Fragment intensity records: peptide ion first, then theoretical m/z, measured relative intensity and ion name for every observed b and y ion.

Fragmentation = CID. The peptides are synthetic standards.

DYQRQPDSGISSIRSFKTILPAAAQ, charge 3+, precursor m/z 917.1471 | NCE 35
279.10 1 b2
282.13 2 b4++
289.15 3 y3
346.16 1 b5++
360.19 2 y4
407.16 2 b3
452.20 4 b7++
457.24 146 y5
495.72 3 b8++
524.23 13 b9++
530.31 1 y10++
563.26 18 b4
570.32 49 y6
580.77 17 b10++
624.29 24 b11++
667.80 4 b12++
683.41 12 y7
691.32 27 b5
708.42 6 y13++
724.34 12 b13++
751.94 15 y14++
784.46 16 y8
788.37 54 b6
795.45 20 y15++
802.39 73 b14++
845.91 59 b15++
852.00 9 y16++
880.51 44 y17++
903.40 150 b7
919.45 25 b16++
924.02 12 y18++
981.54 5 y19++
983.49 119 b17++
990.43 11 b8
1030.06 14 y20++
1034.02 20 b18++
1047.45 46 b9
1059.62 10 y10
1090.56 222 b19++
1147.10 999 b20++
1160.53 37 b10
1195.63 39 b21++
1231.15 29 b22++
1247.57 18 b11
1266.66 82 b23++
1302.18 154 b24++
1302.75 154 y12
1317.70 4 y24++
1334.60 6 b12
1415.84 1 y13
1447.68 4 b13
1502.87 3 y14
1589.90 6 y15
1603.78 2 b14
1702.98 1 y16

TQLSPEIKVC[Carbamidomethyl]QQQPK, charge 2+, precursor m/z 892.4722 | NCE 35
343.20 88 b3
372.22 36 y3
430.23 108 b4
444.22 4 y7++
449.26 1 b8++
500.28 41 y4
508.27 20 y8++
527.28 19 b5
564.81 118 y9++
578.81 3 b10++
628.34 94 y5
629.33 56 y10++
656.33 81 b6
677.86 999 y11++
706.86 34 b12++
721.38 607 y12++
769.41 189 b7
770.89 75 b13++
777.92 566 y13++
788.37 443 y6
819.42 23 b14++
841.95 25 y14++
887.44 60 y7
897.50 10 b8
996.57 172 b9
1015.54 560 y8
1128.62 292 y9
1156.60 63 b10
1257.66 73 y10
1284.66 55 b11
1354.71 984 y11
1412.72 66 b12
1441.75 235 y12
1540.78 286 b13
1554.83 103 y13

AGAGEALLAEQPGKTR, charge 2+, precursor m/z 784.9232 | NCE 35
257.12 11 b4
276.17 33 y2
386.17 38 b5
404.26 19 y3
443.74 4 y8++
457.20 62 b6
461.28 26 y4
500.28 8 y9++
556.82 46 y10++
558.34 748 y5
570.29 145 b7
592.34 104 y11++
647.34 24 b14++
656.86 51 y12++
683.37 222 b8
685.38 146 y13++
686.39 418 y6
720.89 112 y14++
749.40 63 y15++
754.41 170 b9
815.44 557 y7
883.45 142 b10
886.47 999 y8
999.56 777 y9
1011.51 205 b11
1108.56 8 b12
1112.64 301 y10
1165.58 14 b13
1183.68 190 y11
1293.68 22 b14
1312.72 14 y12
1369.74 6 y13
1394.73 38 b15
1440.78 6 y14

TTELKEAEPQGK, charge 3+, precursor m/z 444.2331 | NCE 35
147.11 2 y1
166.60 2 y3++
203.10 185 b2
204.13 24 y2
215.13 43 y4++
279.65 1 y5++
287.17 3 b5++
315.17 17 y6++
332.15 18 b3
332.19 18 y3
351.69 9 b6++
379.69 10 y7++
387.21 29 b7++
429.25 310 y4
443.74 3 y8++
451.73 4 b8++
500.25 224 b9++
500.28 224 y9++
558.29 30 y5
564.28 2 b10++
564.80 999 y10++
573.32 10 b5
592.79 11 b11++
615.32 253 y11++
629.33 33 y6
702.37 9 b6
758.37 19 y7
773.40 15 b7
886.46 2 y8
902.45 21 b8
999.50 1 b9
999.55 1 y9

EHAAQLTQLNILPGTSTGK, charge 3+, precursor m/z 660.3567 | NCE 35
204.13 2 y2
205.10 1 b4++
247.13 1 y5++
267.11 6 b2
269.12 1 b5++
275.65 1 y6++
305.18 5 y3
324.17 115 y7++
338.15 7 b3
376.19 8 b7++
380.71 40 y8++
392.21 17 y4
409.18 7 b4
437.26 5 y9++
440.22 34 b8++
493.26 12 y5
494.28 32 y10++
496.76 73 b9++
537.24 62 b5
550.82 57 y11++
553.78 255 b10++
610.33 548 b11++
614.85 27 y12++
647.34 999 y7
650.33 87 b6
665.37 4 y13++
666.87 19 b12++
715.39 64 b13++
721.91 11 y14++
743.90 15 b14++
751.37 33 b7
760.42 691 y8
785.94 14 y15++
794.43 43 b15++
821.46 4 y16++
837.94 15 b16++
856.98 6 y17++
873.50 114 y9
879.43 65 b8
888.47 6 b17++
916.98 8 b18++
925.51 3 y18++
987.55 126 y10
992.52 39 b9
1100.63 24 y11
1106.56 17 b10
1219.64 24 b11
1228.69 1 y12
1329.74 1 y13
1332.73 24 b12

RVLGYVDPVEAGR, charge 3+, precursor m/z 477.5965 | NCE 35
152.09 1 y3++
175.12 6 y1
185.13 5 b3++
216.61 13 y4++
232.14 26 y2
256.18 8 b2
266.15 5 y5++
295.18 9 b5++
303.18 60 y3
314.67 999 y6++
344.71 90 b6++
369.26 29 b3
372.19 474 y7++
402.22 365 b7++
421.72 31 y8++
426.28 19 b4
432.22 222 y4
450.75 128 b8++
500.28 100 b9++
503.25 3 y9++
531.29 69 y5
564.81 98 b10++
589.35 290 b5
600.32 52 b11++
628.34 375 y6
637.84 1 y12++
688.41 204 b6
743.37 144 y7
803.44 365 b7
842.44 6 y8
900.49 9 b8
999.56 5 b9

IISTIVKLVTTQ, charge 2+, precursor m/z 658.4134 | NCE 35
227.18 57 b2
248.12 105 y2
314.21 38 b3
345.21 8 y6++
349.17 355 y3
378.25 77 b7++
415.26 86 b4
448.24 66 y4
451.29 3 y8++
484.33 23 b9++
528.34 289 b5
534.85 27 b10++
545.33 58 y10++
561.32 314 y5
585.38 46 b11++
601.87 82 y11++
627.41 166 b6
689.42 175 y6
755.50 87 b7
788.49 739 y7
868.59 108 b8
901.57 80 y8
967.66 999 b9
1002.62 58 y9
1068.70 185 b10
1089.65 299 y10
1169.75 178 b11
1202.74 2 y11

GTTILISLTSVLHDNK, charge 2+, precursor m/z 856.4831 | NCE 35
260.12 12 b3
261.16 56 y2
373.21 54 b4
376.18 113 y3
457.24 16 y8++
486.29 98 b5
513.24 243 y4
557.30 23 y10++
599.38 97 b6
613.84 73 y11++
626.33 365 y5
670.38 140 y12++
686.41 101 b7
725.39 335 y6
726.41 90 b14++
726.92 106 y13++
777.45 104 y14++
783.43 63 b15++
799.49 138 b8
812.43 501 y7
827.97 503 y15++
900.54 106 b9
913.47 566 y8
987.57 37 b10
1026.56 325 y9
1086.64 57 b11
1113.59 999 y10
1199.72 78 b12
1226.67 465 y11
1336.78 148 b13
1339.76 196 y12
1451.81 218 b14
1452.84 129 y13
1565.85 60 b15